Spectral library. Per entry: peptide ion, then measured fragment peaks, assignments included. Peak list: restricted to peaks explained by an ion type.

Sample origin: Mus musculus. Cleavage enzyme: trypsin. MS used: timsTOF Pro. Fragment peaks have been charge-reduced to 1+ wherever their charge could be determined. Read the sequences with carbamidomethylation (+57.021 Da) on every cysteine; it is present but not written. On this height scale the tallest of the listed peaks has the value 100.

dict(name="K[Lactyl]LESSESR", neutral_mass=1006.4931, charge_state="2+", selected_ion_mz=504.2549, moz=np.array([286.214, 314.208, 443.249, 478.225, 530.280, 565.257, 676.292, 694.301, 789.373, 807.383, 1007.504]), ab=np.array([4.58, 4.12, 4.86, 2.10, 1.25, 10.99, 1.87, 35.55, 1.00, 13.06, 100.00]), ion=["a2", "b2", "b3", "y4", "b4", "y5", "y6-H2O", "y6", "y7-H2O", "y7", "prec"])
Certainty: fairly high, 90%

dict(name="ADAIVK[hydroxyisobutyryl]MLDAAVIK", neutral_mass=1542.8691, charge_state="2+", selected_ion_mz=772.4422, moz=np.array([258.109, 260.198, 300.153, 314.205, 343.195, 371.194, 427.289, 442.263, 470.261, 501.338, 537.816, 558.333, 616.363, 633.844, 656.398, 684.391, 729.450, 787.432, 797.417, 815.431, 860.488, 928.517, 1074.621, 1114.582, 1173.688, 1286.774, 1357.803, 1543.876]), ab=np.array([10.21, 6.52, 4.76, 5.33, 16.13, 23.80, 2.67, 7.10, 22.27, 12.60, 5.27, 2.07, 28.42, 1.80, 2.91, 30.13, 43.02, 2.76, 2.60, 13.05, 100.00, 8.62, 92.58, 3.20, 28.17, 24.46, 8.73, 50.63]), ion=["b3", "y2", "int. DAI", "int. VK[hydroxyisobutyryl]", "a4", "b4", "int. IVK[hydroxyisobutyryl]", "a5", "b5", "y5", "y9^2", "int. IVK[hydroxyisobutyryl]M", "y6", "b12-H2O^2", "a6", "b6", "y7", "a7", "b7-H2O", "b7", "y8", "b8", "y9", "b10", "y10", "y11", "y12", "prec"])
Certainty: fairly high, 90%